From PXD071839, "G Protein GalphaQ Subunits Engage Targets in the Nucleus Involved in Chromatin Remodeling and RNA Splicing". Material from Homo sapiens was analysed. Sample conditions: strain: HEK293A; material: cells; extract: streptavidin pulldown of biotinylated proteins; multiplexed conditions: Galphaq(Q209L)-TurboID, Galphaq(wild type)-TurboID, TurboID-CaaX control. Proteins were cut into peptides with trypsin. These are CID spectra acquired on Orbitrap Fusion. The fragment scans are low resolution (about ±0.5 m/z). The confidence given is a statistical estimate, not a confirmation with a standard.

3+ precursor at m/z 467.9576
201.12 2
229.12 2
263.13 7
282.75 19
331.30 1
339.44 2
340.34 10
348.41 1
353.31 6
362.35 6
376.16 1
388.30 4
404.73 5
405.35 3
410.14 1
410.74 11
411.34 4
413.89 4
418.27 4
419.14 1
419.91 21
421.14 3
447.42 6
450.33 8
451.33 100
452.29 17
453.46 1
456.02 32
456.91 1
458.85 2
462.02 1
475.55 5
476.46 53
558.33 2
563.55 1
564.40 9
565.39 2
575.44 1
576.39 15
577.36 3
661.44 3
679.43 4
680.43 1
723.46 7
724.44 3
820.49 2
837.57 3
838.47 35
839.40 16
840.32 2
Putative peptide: (tmtpro)-IGTFDLK(tmtpro)
Chance of being right: 0.99
Modified residues: a TMTpro tag on the N-terminus and a TMTpro tag on K7 | Monoisotopic mass: 1400.8524 Da | Mass error: -1.1 ppm | Matched intensity: 80% | Protein match: Delta(14)-sterol reductase LBR (LBR, Q14739) | Species: Homo sapiens | Observed mass: 1400.851 Da | Residues whose order the peaks leave open: G2-T3
Ion assignments: y_1 (451.33), b_6²⁺ (476.46), b_5 (838.47), b_5²⁺ (419.91), y_2²⁺ (282.75), y_1 isotope (452.29), b_5 isotope (839.40), b_3 (576.39), b_5-H2O²⁺ (410.74), y_3²⁺ (340.34), y_2 (564.40), b_4 (723.46), a_2 (447.42), b_4²⁺ (362.35), b_4-H2O²⁺ (353.31), y_4-H2O²⁺ (404.73), y_4²⁺ (413.89), y_3 (679.43), b_1 (418.27), b_3 isotope (577.36), b_4 isotope (724.44), y_3-H2O (661.44), y_2 isotope (565.39), b_1 isotope (419.14), y_3 isotope (680.43)